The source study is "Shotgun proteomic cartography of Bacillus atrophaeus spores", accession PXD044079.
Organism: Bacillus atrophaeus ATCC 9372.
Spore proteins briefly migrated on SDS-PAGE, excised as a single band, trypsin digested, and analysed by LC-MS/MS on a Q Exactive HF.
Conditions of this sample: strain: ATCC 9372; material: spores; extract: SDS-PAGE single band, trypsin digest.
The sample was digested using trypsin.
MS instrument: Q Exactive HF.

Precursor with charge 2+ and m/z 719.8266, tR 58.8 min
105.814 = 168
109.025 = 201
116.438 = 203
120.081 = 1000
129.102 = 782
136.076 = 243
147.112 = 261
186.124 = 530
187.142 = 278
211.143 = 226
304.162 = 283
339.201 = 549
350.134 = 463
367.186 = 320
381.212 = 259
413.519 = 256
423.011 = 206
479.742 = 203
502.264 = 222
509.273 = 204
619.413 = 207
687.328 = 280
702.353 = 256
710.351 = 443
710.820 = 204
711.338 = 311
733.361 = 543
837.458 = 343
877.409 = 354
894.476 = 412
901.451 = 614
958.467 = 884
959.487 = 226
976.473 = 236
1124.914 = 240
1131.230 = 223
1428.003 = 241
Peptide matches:
1. SDFMGPAPM[+15.9949]SQVR	0.90
Monoisotopic mass: 1437.6381 Da
Precursor error: +0.4 ppm
Intensity explained: 39%
Cleavages seen: 4 of 12
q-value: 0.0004
Protein match: succinate dehydrogenase (sdhB, A0ABM5LZN8)
Species: Bacillus atrophaeus
Observed mass: 1437.639 Da
Order not fixed by the main ion series: S1-F3, P6-A7, P8-R13
Matched peaks:
y6 733.361
y6 2+ 367.186
y8 901.451
y9 958.467
y9 2+ 479.742
b3 350.134
y8-CH4SO 837.458
y9-CH4SO 894.476
p-H2O 2+ 710.820
imm F 120.081